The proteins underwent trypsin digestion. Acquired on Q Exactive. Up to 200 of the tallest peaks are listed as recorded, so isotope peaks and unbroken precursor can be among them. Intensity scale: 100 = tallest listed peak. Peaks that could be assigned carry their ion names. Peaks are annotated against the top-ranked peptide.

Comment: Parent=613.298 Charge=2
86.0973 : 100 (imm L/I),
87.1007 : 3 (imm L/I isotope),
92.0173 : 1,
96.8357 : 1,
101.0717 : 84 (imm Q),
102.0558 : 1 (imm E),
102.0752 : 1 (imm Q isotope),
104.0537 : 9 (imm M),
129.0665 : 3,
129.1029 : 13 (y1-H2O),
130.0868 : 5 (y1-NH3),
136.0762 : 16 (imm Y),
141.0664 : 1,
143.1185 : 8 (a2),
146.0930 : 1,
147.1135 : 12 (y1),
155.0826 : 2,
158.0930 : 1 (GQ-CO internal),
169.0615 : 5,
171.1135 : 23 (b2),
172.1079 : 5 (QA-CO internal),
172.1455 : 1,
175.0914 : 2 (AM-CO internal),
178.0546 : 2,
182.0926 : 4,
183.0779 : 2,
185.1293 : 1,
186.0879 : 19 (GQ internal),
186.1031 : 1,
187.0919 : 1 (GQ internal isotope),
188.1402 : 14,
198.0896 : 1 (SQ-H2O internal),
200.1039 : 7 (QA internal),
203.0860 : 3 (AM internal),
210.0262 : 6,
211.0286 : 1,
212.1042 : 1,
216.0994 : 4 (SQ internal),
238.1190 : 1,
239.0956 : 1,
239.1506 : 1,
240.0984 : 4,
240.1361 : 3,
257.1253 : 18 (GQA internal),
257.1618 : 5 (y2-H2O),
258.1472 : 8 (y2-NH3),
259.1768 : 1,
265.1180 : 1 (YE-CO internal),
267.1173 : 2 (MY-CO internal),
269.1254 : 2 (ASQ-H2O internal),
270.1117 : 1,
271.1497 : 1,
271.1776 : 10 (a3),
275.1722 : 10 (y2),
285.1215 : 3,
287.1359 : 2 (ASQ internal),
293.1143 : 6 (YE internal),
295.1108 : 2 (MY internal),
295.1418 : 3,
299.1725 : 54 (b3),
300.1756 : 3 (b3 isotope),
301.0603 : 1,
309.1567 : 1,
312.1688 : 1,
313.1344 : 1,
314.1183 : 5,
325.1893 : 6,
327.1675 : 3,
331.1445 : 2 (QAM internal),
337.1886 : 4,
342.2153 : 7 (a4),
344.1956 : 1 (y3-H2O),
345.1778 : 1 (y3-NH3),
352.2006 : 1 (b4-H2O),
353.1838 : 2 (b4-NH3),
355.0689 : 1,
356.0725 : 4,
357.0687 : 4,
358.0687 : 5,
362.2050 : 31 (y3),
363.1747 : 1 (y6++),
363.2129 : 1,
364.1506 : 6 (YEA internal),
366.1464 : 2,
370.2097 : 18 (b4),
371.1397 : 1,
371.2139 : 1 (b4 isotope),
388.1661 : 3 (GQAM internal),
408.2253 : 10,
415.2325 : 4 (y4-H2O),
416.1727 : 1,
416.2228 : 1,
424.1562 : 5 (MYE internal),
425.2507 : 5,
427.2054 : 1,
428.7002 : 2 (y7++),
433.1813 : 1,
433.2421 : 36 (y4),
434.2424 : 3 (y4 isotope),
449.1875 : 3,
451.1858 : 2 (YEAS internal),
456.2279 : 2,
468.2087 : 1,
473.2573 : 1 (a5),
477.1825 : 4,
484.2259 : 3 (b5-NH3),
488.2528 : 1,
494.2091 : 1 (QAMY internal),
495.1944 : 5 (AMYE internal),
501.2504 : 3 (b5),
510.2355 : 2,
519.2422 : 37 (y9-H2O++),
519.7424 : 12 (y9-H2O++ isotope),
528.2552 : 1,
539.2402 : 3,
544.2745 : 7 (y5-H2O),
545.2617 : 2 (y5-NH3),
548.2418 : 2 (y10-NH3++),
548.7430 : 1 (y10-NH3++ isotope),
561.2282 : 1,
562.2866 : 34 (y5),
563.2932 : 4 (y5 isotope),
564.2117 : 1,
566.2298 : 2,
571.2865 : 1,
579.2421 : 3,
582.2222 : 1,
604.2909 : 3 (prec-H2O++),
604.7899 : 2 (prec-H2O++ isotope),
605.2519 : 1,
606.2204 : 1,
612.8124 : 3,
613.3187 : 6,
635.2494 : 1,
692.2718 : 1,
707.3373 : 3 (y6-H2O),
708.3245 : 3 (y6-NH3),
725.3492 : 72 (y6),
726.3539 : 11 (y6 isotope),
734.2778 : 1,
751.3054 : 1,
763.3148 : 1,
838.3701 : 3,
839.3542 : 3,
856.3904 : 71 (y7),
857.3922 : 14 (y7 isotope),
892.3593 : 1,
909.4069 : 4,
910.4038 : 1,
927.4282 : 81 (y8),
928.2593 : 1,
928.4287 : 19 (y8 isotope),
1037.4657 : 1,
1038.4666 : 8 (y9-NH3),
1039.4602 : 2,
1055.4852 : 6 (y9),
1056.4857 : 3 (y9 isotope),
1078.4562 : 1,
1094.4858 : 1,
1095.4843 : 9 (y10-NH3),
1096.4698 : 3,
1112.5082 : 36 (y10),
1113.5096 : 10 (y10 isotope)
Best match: LGQAMYEASQK
Confidence: firm, 99%
Competing matches: none
PTMs: none
Molecular formula: C52H84N14O18S
Calculated mass: 1224.5809 Da
Explained intensity: 85%
Neutral mass: 1224.581 Da